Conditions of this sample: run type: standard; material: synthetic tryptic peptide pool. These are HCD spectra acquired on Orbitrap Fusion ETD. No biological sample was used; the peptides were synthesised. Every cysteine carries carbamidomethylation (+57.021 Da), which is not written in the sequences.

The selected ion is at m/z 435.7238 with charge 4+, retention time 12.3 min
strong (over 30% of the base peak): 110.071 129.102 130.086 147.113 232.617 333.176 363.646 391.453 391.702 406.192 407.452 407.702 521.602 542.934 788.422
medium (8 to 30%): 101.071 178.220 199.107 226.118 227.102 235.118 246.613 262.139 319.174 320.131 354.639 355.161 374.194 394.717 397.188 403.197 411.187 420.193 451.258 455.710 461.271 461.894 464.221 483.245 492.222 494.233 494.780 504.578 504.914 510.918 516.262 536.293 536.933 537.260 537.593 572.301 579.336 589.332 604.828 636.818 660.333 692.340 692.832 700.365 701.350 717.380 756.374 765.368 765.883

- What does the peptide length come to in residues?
  15 residues.

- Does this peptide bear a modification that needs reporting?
  Yes. The peptide carries the following: oxidation on M6.

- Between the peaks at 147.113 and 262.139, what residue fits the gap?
  Gap of 115.026 observed, consistent with residue mass 115.027 for aspartate (D).

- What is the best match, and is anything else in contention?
  LPEQHM(ox)SLAQQKADK
Chance of being right: 99%

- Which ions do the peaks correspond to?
  101.071 (immonium Q), 110.071 (immonium H), 129.102 (y1-18), 130.086 (y1-17), 147.113 (y1), 262.139 (y2), 333.176 (y3), 355.161 (internal PEQ), 394.717 (y7(2+)), 407.452 (y14(4+)), 407.702 (y14(4+) 13C), 411.187 (b7-18(2+)), 420.193 (b7(2+)), 451.258 (y8(2+)), 461.271 (y4), 492.222 (internal PEQH), 494.780 (y9(2+)), 542.934 (y14(3+)), 572.301 (y5-17), 589.332 (y5), 604.828 (y11-64(2+)), 636.818 (y11(2+)), 692.340 (y12-17(2+)), 692.832 (y12-17(2+) 13C), 700.365 (y6-17), 717.380 (y6), 756.374 (y13-18(2+)), 765.368 (y13(2+)), 788.422 (y7)